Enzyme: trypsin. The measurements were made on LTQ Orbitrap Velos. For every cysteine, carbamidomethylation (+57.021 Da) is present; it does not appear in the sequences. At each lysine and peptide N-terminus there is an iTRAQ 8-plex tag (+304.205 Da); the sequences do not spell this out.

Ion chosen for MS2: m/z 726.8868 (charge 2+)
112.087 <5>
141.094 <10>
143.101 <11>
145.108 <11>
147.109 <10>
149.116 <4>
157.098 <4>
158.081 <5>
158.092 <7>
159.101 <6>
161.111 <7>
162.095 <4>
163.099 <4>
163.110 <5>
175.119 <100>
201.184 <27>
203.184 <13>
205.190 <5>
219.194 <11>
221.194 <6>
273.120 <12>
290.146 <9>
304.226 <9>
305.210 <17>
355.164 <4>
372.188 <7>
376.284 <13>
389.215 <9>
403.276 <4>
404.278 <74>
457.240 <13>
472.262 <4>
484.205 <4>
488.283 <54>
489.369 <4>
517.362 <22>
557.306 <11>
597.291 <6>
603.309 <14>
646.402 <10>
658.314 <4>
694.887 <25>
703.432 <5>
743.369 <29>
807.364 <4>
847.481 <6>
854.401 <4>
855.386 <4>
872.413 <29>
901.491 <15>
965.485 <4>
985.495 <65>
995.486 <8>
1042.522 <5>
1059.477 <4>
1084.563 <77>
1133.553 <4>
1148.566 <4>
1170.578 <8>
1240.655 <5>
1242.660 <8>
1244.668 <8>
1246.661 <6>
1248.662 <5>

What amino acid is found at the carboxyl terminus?
R = arginine.

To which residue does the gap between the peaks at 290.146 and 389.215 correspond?
Between the peaks lies a gap of 99.069, matching valine (V), for which the residue mass is 99.068.

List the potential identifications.
VIEGM[Oxidation]DVVDR
Match confidence: 99%
Lower-ranked matches: none

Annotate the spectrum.
112.087 -> imm. R-NH3, 158.092 -> y1-NH3, 175.119 -> y1, 273.120 -> y2-NH3, 290.146 -> y2, 305.210 -> intact tag, 372.188 -> y3-NH3, 376.284 -> a1, 389.215 -> y3, 404.278 -> b1, 488.283 -> y4, 489.369 -> a2, 517.362 -> b2, 603.309 -> y5, 646.402 -> b3, 694.887 -> parent-CH4SO++, 703.432 -> b4, 743.369 -> y7-CH4SO, 807.364 -> y7, 872.413 -> y8-CH4SO, 901.491 -> b6-CH4SO, 965.485 -> b6, 985.495 -> y9-CH4SO

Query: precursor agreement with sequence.
The error is -0.4 ppm relative to the theoretical m/z of 726.8871.

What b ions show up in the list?
b1, b2, b3, b4 and b6.